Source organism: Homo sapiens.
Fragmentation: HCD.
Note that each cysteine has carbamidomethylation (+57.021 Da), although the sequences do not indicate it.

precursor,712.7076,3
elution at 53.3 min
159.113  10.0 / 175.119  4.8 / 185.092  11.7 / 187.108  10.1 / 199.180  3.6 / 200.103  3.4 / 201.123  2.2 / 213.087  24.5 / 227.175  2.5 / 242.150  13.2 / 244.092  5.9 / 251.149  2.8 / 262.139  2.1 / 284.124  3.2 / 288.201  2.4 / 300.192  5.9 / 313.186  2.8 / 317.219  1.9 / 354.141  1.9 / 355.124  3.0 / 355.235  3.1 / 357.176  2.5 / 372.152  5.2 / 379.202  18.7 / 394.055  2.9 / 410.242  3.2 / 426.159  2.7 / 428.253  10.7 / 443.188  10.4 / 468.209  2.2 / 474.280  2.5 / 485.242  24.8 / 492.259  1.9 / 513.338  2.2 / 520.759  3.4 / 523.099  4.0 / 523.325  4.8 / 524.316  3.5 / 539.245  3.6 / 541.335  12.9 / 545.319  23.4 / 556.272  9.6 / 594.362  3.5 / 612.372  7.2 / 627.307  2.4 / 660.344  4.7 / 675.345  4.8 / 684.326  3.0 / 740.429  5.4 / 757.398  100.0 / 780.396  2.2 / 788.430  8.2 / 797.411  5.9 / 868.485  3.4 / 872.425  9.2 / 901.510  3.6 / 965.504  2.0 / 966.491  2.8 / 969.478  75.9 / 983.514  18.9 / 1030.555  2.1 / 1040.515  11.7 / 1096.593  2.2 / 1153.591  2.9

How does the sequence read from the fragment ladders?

The neutral mass is 2135.101 Da for the 3+ precursor at m/z 712.7076.

y ladder as read from the C-terminus, with water plus a proton (19.018) as the base:
y1 175.119: +156.101 = R
y2 288.201: +113.082 = L/I
y3 474.280: +186.079 = W
y4 545.319: +71.039 = A
y5 660.344: +115.025 = D
y6 757.398: +97.054 = P
y7 872.425: +115.027 = D
y8 969.478: +97.053 = P
y9 1040.515: +71.037 = A
y10 1153.591: +113.076 = L/I
Beyond the last y ion, up to the whole peptide (MH+): 982.52 = an unresolved gap

In the b series, reading runs from the N-terminus and begins at a proton (1.007):
b2 187.108: +186.101 = possibly S + V
b3 300.192: +113.084 = L/I
b4 428.253: +128.061 = Q
b5 541.335: +113.082 = L/I
b6 612.372: +71.037 = A
b7 740.429: +128.057 = Q
b8 868.485: +128.056 = Q
b9 983.514: +115.029 = D
b10 1096.593: +113.079 = L/I

That gives (186.101 Da)LQLAQQDLAPDPDAWLR; these steps do not settle the rest. Any L could be I.

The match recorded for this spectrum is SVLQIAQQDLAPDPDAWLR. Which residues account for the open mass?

The gap of 186.101 is SV, calculated 186.100.
Calculated mass 2135.101 Da; observed 2135.101 Da.

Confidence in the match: 99%
Ions assigned:
a2	159.113
y1	175.119
int. PD-28	185.092
b2	187.108
int. AQ	200.103
int. PD	213.087
int. LQ	242.150
int. QD	244.092
int. APD	284.124
y2	288.201
b3	300.192
int. QIA	313.186
int. LQI	355.235
int. QDL	357.176
int. QQD	372.152
y6(2+)	379.202
b4-18	410.242
b4	428.253
int. AQQD	443.188
y3	474.280
y8(2+)	485.242
a5	513.338
y9(2+)	520.759
b5-18	523.325
b5	541.335
y4	545.319
b6-18	594.362
b6	612.372
y5	660.344
b7	740.429
y6	757.398
b8	868.485
y7	872.425
b9-18	965.504
b9-17	966.491
y8	969.478
b9	983.514
y9	1040.515
b10	1096.593
y10	1153.591